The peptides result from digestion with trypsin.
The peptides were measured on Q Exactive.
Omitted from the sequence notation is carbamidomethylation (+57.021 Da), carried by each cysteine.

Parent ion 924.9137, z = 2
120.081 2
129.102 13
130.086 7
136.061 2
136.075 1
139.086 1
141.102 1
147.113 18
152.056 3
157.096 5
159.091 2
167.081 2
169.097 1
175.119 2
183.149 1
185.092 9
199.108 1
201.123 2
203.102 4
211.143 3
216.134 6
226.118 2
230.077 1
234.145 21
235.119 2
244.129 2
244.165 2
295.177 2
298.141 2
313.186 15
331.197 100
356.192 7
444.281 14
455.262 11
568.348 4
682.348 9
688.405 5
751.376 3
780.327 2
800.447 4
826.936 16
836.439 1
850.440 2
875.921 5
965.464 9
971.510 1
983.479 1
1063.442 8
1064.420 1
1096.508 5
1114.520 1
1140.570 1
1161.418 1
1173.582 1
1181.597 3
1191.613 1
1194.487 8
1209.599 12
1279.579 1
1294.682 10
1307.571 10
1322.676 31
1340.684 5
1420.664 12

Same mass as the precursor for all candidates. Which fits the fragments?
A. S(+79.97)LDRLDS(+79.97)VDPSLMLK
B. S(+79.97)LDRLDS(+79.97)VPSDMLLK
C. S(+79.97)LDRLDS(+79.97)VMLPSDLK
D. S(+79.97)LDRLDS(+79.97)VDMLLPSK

D

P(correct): 0.99
Peaks accounted for: {"147.113": "y(1)", "234.145": "y(2)", "331.197": "y(3)", "444.281": "y(4)", "688.405": "y(6)", "780.327": "b(6)", "1161.418": "b(9)", "129.102": "y(1)-H2O", "130.086": "y(1)-NH3", "216.134": "y(2)-H2O", "313.186": "y(3)-H2O", "298.141": "b(3)-H3PO4", "682.348": "b(6)-H3PO4", "1063.442": "b(9)-H3PO4", "1194.487": "b(10)-H3PO4", "1307.571": "b(11)-H3PO4", "1420.664": "b(12)-H3PO4", "875.921": "parent-H3PO4++", "157.096": "internal-PS-CO", "167.081": "internal-PS-H2O", "183.149": "internal-LP-CO", "185.092": "internal-PS", "211.143": "internal-LP"}